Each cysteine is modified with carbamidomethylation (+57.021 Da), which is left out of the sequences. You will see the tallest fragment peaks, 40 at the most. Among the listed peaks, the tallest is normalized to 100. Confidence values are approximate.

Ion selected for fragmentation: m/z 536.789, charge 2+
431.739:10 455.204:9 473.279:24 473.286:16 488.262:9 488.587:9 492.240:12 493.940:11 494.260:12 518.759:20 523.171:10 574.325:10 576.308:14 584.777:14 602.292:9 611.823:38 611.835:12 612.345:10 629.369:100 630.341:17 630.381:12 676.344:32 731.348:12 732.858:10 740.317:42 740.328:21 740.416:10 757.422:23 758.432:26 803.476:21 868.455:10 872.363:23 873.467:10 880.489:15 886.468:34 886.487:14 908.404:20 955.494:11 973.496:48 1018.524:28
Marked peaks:
* 473.286 = y5
* 612.345 = y7-NH3
* 629.369 = y7
* 757.422 = y8
* 868.455 = y9-H2O
* 886.468 = y9
* 955.494 = y10-H2O
* 973.496 = y10
Rank 1: VSEQGVAAGVR
Confidence: almost certain, 99%
Close rivals: none
Formula: C44H77N15O16 | Calculated monoisotopic mass: 1071.5673 Da | Matched intensity: 32% | Backbone bonds with an ion: 5 of 10 | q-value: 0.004 | Neutral mass: 1071.563 Da | Termini: one end was not made by the enzyme | Residues whose order the peaks leave open: G5-V6, A7-R11

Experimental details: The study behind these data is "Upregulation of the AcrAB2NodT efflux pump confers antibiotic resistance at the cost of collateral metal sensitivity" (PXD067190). Sample organism: Caulobacter vibrioides. The study asks what physiological cost comes from constitutive upregulation of the AcrAB2NodT efflux pump in a Caulobacter vibrioides tipR deletion mutant, which is sensitive to copper and other transition metals. Whole-cell proteomes of exponential-phase cultures, treated with copper for one hour, were analysed by LC-MS/MS. Sample conditions: material: whole cells (total protein fraction). Proteins were digested with trypsin. MS instrument: timsTOF Pro.